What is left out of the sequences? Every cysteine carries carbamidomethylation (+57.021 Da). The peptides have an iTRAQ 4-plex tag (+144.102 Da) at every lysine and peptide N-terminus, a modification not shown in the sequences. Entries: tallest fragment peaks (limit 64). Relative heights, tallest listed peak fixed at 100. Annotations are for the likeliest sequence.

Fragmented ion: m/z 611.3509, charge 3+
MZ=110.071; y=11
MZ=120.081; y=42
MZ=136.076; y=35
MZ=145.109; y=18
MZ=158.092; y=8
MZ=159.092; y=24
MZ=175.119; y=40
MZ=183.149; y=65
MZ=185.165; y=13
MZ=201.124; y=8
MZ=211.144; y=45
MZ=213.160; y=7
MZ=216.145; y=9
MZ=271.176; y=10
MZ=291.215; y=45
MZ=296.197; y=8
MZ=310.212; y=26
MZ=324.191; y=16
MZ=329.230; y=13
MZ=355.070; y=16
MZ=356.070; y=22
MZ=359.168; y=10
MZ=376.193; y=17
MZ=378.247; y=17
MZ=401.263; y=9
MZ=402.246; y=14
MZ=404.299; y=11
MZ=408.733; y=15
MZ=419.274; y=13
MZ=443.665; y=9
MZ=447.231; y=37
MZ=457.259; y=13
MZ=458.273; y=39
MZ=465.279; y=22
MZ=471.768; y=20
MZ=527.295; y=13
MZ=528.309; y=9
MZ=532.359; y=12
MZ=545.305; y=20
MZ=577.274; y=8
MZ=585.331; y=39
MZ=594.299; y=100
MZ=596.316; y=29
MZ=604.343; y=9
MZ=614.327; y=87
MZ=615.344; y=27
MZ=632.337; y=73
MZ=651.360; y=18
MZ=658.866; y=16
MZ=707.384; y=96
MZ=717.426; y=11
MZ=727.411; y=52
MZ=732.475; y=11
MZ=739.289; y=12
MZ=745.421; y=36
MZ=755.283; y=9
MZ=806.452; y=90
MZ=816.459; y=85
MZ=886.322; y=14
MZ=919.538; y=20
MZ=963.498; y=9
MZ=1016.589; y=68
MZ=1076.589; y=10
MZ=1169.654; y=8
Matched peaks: 175.119 (y1 +R), 376.193 (y3 +SN), 447.231 (y4 +A), 594.299 (y5 +F), 707.384 (y6 +I), 806.452 (y7 +V), 919.538 (y8 +I), 1016.589 (y9 +P), 216.145 (b1 +A), 329.230 (b2 +L), 458.273 (b3 +E), 545.305 (b4 +S), 632.337 (b5 +S), 745.421 (b6 +I), 816.459 (b7 +A), 158.092 (y1-NH3), 359.168 (y3-NH3), 577.274 (y5-NH3), 527.295 (b4-H2O), 614.327 (b5-H2O), 727.411 (b6-H2O), 604.343 (a5), 717.426 (a6), 183.149 (int. PI-CO), 185.165 (int. IV-CO), 201.124 (int. SI), 211.144 (int. PI), 213.160 (int. IV), 310.212 (int. PIV), 120.081 (imm. F), 145.109 (intact tag)
Likeliest peptide: ALESSIAPIVIFASNR (confidence 99%)
Chemical formula: C80[13C]3H138N21[15N]O24
Matched intensity: 68%
Backbone bonds with an ion: 14 of 15
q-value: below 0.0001
Source protein: RuvB-like 1 (Ruvbl1, P60122)
Residues the ladder does not order: S14-N15

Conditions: The sample was sourced from Mus musculus. The sample: material: sperm; itraq mix: Cmtm4 knockout and wild type. Peptides were produced with trypsin as the protease. Recorded on Q Exactive.